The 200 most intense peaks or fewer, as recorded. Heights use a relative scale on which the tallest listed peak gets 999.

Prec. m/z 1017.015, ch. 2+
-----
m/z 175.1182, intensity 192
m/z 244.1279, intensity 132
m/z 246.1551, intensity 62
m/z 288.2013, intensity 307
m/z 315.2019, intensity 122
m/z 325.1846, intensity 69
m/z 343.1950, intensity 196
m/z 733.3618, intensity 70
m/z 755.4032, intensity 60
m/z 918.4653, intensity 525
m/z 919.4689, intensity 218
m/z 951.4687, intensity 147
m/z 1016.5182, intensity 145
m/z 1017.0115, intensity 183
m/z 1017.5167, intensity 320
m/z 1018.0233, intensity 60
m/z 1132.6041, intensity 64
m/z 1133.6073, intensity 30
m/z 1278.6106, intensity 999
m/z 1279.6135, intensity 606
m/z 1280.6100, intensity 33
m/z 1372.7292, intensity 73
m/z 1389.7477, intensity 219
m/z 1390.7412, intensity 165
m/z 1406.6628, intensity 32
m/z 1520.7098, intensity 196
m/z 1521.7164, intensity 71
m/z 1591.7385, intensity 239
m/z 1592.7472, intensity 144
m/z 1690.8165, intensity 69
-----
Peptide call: SVGVVANQPTEFAGC[Carbamidomethyl]LDIR - almost certain
Calculated mass: 2032.0048 Da
Share of listed intensity explained: 74%
Bond coverage: 10 of 18
Measured neutral mass: 2032.015 Da
Annotated peaks: 175.12 -> y1; 288.20 -> y2; 733.36 -> y6; 951.47 -> y8; 1278.61 -> y11; 1406.66 -> y12; 1520.71 -> y13; 1591.74 -> y14; 1690.82 -> y15; 244.13 -> b3; 343.20 -> b4; 755.40 -> b8; 325.18 -> b4-H2O; 315.20 -> a4; 1017.01 -> prec++; 1017.52 -> prec++ isotope; 1018.02 -> prec++ 2nd isotope; 1279.61 -> y11 isotope; 1280.61 -> y11 2nd isotope; 1521.72 -> y13 isotope; 1592.75 -> y14 isotope

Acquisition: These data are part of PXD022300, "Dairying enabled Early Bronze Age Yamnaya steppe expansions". Sample conditions: organism: Homo sapiens; material: dental calculus (ancient). Proteolytic enzyme: trypsin. The instrument in this experiment was Q Exactive HF.